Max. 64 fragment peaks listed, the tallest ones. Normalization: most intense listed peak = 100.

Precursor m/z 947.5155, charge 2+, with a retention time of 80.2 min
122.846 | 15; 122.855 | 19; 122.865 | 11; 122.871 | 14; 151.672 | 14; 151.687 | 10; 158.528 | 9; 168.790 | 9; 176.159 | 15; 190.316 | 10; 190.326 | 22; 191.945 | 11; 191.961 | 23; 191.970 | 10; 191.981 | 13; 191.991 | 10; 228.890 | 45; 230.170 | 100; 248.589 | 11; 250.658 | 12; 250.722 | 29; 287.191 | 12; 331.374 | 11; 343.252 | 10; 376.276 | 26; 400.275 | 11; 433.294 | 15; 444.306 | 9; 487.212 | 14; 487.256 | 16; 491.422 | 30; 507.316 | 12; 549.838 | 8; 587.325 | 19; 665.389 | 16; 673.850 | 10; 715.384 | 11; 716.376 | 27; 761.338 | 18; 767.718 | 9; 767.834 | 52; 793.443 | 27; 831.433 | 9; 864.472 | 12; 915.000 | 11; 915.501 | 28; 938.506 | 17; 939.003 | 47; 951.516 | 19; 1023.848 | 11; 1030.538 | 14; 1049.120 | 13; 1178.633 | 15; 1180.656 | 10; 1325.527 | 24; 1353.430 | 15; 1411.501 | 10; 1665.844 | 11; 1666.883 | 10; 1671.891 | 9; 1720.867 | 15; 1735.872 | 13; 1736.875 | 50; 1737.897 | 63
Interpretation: (+229.16)-GLSNDNLSAGAGTMK(+229.16)
How sure: firm
PTMs: a TMT 6/10/11-plex tag on the N-terminus and a TMT 6/10/11-plex tag on K15; Theoretical neutral mass: 1893.0032 Da; Matched intensity: 29%; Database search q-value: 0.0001; Observed mass: 1893.016 Da; Stretches of unproven order: S3-D5, N6-L7, G10-A11, G12-T13
Fragment assignments: 230.170 (cleaved tag), 287.191 (b1), 376.276 (y1), 400.275 (b2), 507.316 (y2), 665.389 (y4), 716.376 (b5), 793.443 (y6), 864.472 (y7), 938.506 (precursor-18^2), 939.003 (precursor-17^2), 951.516 (y8), 1030.538 (b8), 1178.633 (y10)

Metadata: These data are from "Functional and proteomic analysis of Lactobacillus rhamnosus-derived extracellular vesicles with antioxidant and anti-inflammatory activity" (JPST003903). Source organism: Lacticaseibacillus rhamnosus. Peptides were produced with trypsin as the protease. Fragmentation type: HCD.